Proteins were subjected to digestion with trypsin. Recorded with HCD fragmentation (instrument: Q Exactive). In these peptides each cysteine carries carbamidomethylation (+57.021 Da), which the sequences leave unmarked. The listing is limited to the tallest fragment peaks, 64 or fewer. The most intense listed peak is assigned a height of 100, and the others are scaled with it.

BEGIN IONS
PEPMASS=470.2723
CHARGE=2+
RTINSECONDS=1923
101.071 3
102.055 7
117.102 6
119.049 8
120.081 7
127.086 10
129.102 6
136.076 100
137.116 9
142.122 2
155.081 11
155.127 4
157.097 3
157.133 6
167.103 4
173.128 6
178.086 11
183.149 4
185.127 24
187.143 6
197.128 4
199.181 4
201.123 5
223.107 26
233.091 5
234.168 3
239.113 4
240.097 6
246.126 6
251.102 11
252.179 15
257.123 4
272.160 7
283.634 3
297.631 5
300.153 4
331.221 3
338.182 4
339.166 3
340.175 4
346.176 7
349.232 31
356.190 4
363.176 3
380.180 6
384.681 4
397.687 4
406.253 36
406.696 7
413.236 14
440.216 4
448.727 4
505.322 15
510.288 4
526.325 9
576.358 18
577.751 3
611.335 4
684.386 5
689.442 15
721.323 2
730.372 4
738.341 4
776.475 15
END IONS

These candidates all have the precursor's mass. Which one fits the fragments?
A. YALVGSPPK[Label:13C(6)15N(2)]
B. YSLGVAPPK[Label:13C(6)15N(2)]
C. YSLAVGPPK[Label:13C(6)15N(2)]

Pick C, YSLAVGPPK[Label:13C(6)15N(2)]. Matching b and y ions: 4 for A, 7 for B and 9 for C.

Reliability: near certain, 99%
Assignments:
* 127.086 = internal GP-CO
* 129.102 = internal VG-CO
* 136.076 = immonium Y
* 137.116 = y1-H2O
* 155.081 = internal GP
* 155.127 = y1
* 157.097 = internal VG
* 157.133 = internal LA-CO
* 173.128 = internal SL-CO
* 185.127 = internal LA
* 201.123 = internal SL
* 223.107 = a2
* 233.091 = b2-H2O
* 234.168 = y2-H2O
* 251.102 = b2
* 252.179 = y2
* 272.160 = internal SLA
* 331.221 = y3-H2O
* 346.176 = b3-H2O
* 349.232 = y3
* 406.253 = y4
* 505.322 = y5
* 576.358 = y6
* 689.442 = y7
* 776.475 = y8